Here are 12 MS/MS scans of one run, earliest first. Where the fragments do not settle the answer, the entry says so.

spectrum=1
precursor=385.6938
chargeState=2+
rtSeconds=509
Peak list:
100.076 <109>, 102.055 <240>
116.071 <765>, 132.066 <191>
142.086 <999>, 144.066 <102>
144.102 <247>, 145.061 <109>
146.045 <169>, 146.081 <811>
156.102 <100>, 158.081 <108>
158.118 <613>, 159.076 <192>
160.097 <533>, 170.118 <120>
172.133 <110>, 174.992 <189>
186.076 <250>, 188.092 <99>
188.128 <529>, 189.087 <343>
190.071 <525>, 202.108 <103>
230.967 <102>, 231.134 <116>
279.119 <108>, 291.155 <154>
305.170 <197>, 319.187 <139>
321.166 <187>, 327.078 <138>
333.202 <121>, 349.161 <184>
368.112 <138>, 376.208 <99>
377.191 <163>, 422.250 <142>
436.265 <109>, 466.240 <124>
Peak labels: no ion series assigned
Putative peptide: no peptide assigned
Observed mass: 769.373 Da

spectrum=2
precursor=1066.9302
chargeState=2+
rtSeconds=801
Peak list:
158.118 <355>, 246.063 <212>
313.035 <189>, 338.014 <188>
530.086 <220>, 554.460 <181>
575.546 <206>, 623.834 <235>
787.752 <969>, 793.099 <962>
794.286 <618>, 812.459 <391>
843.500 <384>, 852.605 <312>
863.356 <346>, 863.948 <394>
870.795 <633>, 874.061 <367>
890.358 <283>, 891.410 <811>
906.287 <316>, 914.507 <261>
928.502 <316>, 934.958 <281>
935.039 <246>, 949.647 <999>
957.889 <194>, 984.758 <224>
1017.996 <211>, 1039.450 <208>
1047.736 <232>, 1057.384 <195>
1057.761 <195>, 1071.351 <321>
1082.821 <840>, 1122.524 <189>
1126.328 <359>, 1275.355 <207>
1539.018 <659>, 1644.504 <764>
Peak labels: no ion series assigned
Putative peptide: unidentified
Observed mass: 2131.846 Da

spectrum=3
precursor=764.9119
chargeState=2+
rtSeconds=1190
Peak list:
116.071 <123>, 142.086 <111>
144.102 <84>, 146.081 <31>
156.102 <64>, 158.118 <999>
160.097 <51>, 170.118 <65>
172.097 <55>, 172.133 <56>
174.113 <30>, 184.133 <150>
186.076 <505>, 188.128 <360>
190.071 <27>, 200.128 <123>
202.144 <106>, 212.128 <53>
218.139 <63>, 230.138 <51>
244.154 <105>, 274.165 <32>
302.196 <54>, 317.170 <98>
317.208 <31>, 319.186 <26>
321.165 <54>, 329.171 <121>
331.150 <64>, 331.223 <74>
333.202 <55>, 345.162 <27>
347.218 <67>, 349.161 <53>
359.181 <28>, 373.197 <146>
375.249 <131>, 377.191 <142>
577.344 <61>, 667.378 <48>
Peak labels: no ion series assigned
Putative peptide: unassigned
Observed mass: 1527.809 Da

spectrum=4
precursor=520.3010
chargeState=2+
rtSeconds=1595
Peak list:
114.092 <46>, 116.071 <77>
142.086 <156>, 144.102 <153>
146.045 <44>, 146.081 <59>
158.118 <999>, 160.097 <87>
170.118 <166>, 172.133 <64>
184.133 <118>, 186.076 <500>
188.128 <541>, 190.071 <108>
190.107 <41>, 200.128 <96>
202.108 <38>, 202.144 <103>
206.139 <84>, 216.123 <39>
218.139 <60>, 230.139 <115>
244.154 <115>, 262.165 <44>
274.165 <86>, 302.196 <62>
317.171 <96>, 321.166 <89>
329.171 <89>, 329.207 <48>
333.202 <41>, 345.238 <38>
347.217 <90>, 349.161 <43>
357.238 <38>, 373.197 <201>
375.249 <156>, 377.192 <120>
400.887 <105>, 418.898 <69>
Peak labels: no ion series assigned
Putative peptide: no peptide assigned
Observed mass: 1038.587 Da

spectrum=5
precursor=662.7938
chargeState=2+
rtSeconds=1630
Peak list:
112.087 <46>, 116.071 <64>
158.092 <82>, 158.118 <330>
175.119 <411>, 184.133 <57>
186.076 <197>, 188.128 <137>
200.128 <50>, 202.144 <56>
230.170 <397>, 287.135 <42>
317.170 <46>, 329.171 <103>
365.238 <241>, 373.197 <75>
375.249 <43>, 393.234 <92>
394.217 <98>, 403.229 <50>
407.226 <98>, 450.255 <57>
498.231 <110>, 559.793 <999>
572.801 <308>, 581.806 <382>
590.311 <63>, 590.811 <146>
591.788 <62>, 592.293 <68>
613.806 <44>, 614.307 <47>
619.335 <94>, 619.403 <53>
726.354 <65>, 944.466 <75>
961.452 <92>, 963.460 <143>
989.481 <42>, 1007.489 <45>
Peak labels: no ion series assigned
Putative peptide: no peptide assigned
Observed mass: 1323.573 Da

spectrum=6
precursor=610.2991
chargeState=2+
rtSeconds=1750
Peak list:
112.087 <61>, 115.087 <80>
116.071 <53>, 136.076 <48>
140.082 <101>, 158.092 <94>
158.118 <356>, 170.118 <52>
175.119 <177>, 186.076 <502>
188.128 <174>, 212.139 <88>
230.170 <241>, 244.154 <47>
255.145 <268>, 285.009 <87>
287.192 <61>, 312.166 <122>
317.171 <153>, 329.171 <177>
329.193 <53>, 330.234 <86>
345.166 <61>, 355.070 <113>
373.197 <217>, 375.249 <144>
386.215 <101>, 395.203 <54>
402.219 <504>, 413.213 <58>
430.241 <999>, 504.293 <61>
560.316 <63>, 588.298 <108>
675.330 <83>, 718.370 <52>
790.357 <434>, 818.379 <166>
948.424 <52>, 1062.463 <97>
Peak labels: 175.119 = y1, 329.193 = y3, 430.241 = y4, 818.379 = y7, 287.192 = b1, 402.219 = b2, 588.298 = b3, 675.330 = b4, 790.357 = b5, 948.424 = b7, 158.092 = y1-NH3, 255.145 = y2-NH3, 312.166 = y3-NH3, 413.213 = y4-NH3, 112.087 = immonium R-NH3, 230.170 = intact tag
Putative peptide: (+229.16)-GDWSDTGPR - 99%
Modified residues: a TMT 6/10/11-plex tag on the N-terminus
Formula: C49[13C]4H79N14[15N]O18
Theoretical neutral mass: 1218.5832 Da
Observed mass: 1218.584 Da

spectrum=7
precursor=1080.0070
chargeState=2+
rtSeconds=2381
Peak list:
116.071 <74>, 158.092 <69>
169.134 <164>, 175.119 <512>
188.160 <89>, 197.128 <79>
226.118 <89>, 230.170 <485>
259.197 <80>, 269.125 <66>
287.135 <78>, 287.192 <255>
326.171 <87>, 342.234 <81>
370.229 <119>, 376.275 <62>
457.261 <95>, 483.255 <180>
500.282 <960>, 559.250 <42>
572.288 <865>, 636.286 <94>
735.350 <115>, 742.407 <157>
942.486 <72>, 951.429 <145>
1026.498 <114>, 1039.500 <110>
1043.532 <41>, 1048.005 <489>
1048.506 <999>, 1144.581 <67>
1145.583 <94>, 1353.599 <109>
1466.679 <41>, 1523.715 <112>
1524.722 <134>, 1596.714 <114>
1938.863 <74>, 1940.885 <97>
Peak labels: 175.119 = y1, 500.282 = y4, 742.407 = y6, 942.486 = y8, 1043.532 = y9, 1144.581 = y10, 1523.715 = y13, 287.192 = b1, 636.286 = b4, 158.092 = y1-NH3, 287.135 = y2-NH3, 483.255 = y4-NH3, 1026.498 = y9-NH3, 370.229 = b2-CH4SO, 457.261 = b3-CH4SO, 572.288 = b4-CH4SO, 735.350 = b5-CH4SO, 951.429 = b7-CH4SO, 1353.599 = b11-CH4SO, 1466.679 = b12-CH4SO, 259.197 = a1, 1048.005 = precursor-CH4SO²⁺, 326.171 = int(EPV), 230.170 = intact tag, 1048.506 = precursor-CH4SO²⁺+i, 1145.583 = y10+i, 1524.722 = y13+i
Putative peptide: (+229.16)-GM(+15.99)SDYSETTAEIEPVER - 99%
Modified residues: a TMT 6/10/11-plex tag on the N-terminus and oxidation on M2
Formula: C87[13C]4H144N21[15N]O36S
Theoretical neutral mass: 2157.9939 Da
Observed mass: 2157.999 Da

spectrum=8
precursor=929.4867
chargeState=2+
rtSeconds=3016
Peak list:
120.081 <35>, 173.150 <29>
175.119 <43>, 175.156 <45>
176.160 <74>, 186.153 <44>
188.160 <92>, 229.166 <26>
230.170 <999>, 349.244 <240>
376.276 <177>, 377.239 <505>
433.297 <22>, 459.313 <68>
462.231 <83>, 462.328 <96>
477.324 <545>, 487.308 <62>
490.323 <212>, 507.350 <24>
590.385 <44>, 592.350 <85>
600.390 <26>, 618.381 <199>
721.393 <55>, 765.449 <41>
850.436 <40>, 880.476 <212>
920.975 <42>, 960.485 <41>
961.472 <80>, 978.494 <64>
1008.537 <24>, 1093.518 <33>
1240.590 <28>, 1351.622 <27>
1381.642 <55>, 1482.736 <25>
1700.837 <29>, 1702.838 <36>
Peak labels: 376.276 = y1, 477.324 = y2, 592.350 = y3, 721.393 = y4, 850.436 = y5, 978.494 = y6, 1093.518 = y7, 1240.590 = y8, 377.239 = b1, 490.323 = b2, 618.381 = b3, 765.449 = b4, 880.476 = b5, 1008.537 = b6, 1381.642 = b9, 459.313 = y2-H2O, 960.485 = y6-H2O, 961.472 = y6-NH3, 1351.622 = y9-NH3, 349.244 = a1, 462.328 = a2, 590.385 = a3, 920.975 = precursor-NH3²⁺, 120.081 = immonium F, 230.170 = intact tag
Putative peptide: (+229.16)-FIQFDQEEDTK(+229.16) - 99%
Modified residues: a TMT 6/10/11-plex tag on the N-terminus and a TMT 6/10/11-plex tag on K11
Formula: C78[13C]8H130N16[15N]2O27
Theoretical neutral mass: 1856.9562 Da
Observed mass: 1856.959 Da

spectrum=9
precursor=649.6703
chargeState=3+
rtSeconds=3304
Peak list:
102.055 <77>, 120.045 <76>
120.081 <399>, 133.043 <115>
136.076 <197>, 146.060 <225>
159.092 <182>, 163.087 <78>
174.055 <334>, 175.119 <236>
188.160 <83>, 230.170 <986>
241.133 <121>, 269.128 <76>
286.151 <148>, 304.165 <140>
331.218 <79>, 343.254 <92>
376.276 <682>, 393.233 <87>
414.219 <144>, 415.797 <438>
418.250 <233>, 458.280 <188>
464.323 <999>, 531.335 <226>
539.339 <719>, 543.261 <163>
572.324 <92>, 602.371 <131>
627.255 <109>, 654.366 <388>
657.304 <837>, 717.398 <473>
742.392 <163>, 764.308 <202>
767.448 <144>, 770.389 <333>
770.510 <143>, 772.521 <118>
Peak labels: no ion series assigned
Putative peptide: unidentified
Observed mass: 1945.989 Da

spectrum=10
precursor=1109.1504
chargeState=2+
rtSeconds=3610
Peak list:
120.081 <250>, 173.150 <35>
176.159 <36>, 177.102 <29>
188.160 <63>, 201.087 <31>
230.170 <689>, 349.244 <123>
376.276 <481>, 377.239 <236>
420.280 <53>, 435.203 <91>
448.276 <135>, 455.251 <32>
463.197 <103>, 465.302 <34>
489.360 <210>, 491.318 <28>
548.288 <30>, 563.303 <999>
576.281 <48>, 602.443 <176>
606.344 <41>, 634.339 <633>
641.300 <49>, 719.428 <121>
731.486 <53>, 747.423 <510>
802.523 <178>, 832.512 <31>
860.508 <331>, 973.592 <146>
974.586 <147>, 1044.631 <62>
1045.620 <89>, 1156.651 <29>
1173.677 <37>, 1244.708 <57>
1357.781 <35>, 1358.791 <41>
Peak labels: 376.276 = y1, 489.360 = y2, 602.443 = y3, 731.486 = y4, 802.523 = y5, 1173.677 = y9, 1244.708 = y10, 1357.781 = y11, 377.239 = b1, 448.276 = b2, 563.303 = b3, 634.339 = b4, 747.423 = b5, 860.508 = b6, 973.592 = b7, 1044.631 = b8, 1156.651 = y9-NH3, 349.244 = a1, 420.280 = a2, 606.344 = a4, 719.428 = a5, 832.512 = a6, 201.087 = int(AE), 120.081 = immonium F, 230.170 = intact tag, 974.586 = b7+i, 1358.791 = y11+i
Putative peptide: (+229.16)-FADAIILAQAGDAELLK(+229.16) - 99%
Modified residues: a TMT 6/10/11-plex tag on the N-terminus and a TMT 6/10/11-plex tag on K17
Formula: C96[13C]8H171N21[15N]2O29
Theoretical neutral mass: 2216.2822 Da
Observed mass: 2216.286 Da

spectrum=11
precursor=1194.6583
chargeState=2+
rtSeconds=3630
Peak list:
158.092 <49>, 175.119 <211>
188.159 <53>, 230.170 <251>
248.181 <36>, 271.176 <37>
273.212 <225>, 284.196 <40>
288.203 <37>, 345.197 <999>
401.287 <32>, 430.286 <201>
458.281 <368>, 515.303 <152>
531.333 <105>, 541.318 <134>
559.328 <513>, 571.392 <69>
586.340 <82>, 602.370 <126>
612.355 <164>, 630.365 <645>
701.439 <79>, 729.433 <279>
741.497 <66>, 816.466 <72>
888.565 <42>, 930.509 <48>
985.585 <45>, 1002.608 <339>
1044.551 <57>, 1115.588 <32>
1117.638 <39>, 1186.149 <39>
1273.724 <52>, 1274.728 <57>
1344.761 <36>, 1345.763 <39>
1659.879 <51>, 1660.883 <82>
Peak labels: 175.119 = y1, 288.203 = y2, 401.287 = y3, 571.392 = y5, 741.497 = y7, 888.565 = y8, 1002.608 = y9, 1117.638 = y10, 1273.724 = y12, 1344.761 = y13, 1659.879 = y16, 345.197 = b1, 458.281 = b2, 559.328 = b3, 630.365 = b4, 729.433 = b5, 816.466 = b6, 930.509 = b7, 1044.551 = b8, 1115.588 = b9, 158.092 = y1-NH3, 271.176 = y2-NH3, 985.585 = y9-NH3, 541.318 = b3-H2O, 612.355 = b4-H2O, 430.286 = a2, 531.333 = a3, 602.370 = a4, 701.439 = a5, 1186.149 = precursor-NH3²⁺, 284.196 = int(LGL), 230.170 = intact tag, 1274.728 = y12+i, 1345.763 = y13+i, 1660.883 = y16+i
Putative peptide: (+229.16)-DLTAVSNNAGVDNFGLGLLLR - 99%
Modified residues: a TMT 6/10/11-plex tag on the N-terminus
Formula: C102[13C]4H175N28[15N]O33
Theoretical neutral mass: 2387.3012 Da
Observed mass: 2387.302 Da

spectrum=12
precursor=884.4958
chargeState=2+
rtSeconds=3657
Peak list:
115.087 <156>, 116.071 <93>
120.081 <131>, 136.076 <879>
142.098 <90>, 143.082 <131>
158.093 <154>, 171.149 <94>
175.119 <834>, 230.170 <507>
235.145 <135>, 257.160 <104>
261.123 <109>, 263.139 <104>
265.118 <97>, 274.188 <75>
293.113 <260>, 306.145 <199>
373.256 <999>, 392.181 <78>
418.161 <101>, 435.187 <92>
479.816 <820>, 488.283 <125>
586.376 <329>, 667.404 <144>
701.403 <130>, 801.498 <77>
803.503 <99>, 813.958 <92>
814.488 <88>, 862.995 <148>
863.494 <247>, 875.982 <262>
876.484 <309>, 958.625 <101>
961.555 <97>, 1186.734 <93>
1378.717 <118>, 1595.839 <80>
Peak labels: no ion series assigned
Putative peptide: none found
Observed mass: 1766.977 Da

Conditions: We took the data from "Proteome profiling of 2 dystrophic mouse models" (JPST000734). Species: Mus musculus. Proteins were subjected to digestion with trypsin. Mass spectrometer: Q Exactive. Fragmentation method: HCD.